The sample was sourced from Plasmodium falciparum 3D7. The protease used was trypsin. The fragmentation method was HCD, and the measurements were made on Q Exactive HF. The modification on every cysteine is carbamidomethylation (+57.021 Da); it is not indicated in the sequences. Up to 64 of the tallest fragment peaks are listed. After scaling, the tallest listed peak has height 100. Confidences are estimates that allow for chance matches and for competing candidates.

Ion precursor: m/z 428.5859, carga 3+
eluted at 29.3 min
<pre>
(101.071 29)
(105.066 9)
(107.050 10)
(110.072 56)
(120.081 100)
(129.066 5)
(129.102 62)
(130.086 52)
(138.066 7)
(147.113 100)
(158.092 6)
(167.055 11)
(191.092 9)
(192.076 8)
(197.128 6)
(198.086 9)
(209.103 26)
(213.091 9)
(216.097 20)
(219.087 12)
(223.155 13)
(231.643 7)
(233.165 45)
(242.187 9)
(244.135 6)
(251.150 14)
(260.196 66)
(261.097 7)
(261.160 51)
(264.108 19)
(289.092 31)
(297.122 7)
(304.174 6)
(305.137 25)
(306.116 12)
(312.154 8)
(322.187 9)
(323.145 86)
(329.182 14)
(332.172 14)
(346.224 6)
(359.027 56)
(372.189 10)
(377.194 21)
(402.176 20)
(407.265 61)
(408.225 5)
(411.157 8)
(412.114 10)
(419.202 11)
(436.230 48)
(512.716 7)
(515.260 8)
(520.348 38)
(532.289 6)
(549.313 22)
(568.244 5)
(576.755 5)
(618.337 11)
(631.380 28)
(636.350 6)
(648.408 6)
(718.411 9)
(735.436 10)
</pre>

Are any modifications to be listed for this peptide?
No.

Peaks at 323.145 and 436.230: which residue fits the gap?
The gap equals 113.085 and corresponds to leucine or isoleucine (L/I), which has a residue mass of 113.084.

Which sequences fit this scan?
NAHILSQLFLK
Confidence: 99%
Close rivals: none close

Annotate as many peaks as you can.
imm. Q 101.071
imm. H 110.072
imm. F 120.081
y1-H2O 129.102
y1-NH3 130.086
y1 147.113
a2 158.092
int(SQ-H2O) 198.086
int(AH) 209.103
int(SQ) 216.097
int(HI-CO) 223.155
int(LF-CO) 233.165
y2-H2O 242.187
int(HI) 251.150
y2 260.196
int(LF) 261.160
b3-H2O 305.137
b3-NH3 306.116
int(AHI) 322.187
b3 323.145
int(LSQ) 329.182
y3 407.265
b4-NH3 419.202
b4 436.230
y4 520.348
b5-NH3 532.289
b5 549.313
b6-H2O 618.337
y5-NH3 631.380
b6 636.350
y5 648.408
y6-NH3 718.411
y6 735.436

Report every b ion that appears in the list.
b3, b4, b5 and b6.

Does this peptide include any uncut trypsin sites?
There are none.

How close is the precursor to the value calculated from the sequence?
The calculated value is m/z 428.5872, and the resulting error is -3.0 ppm.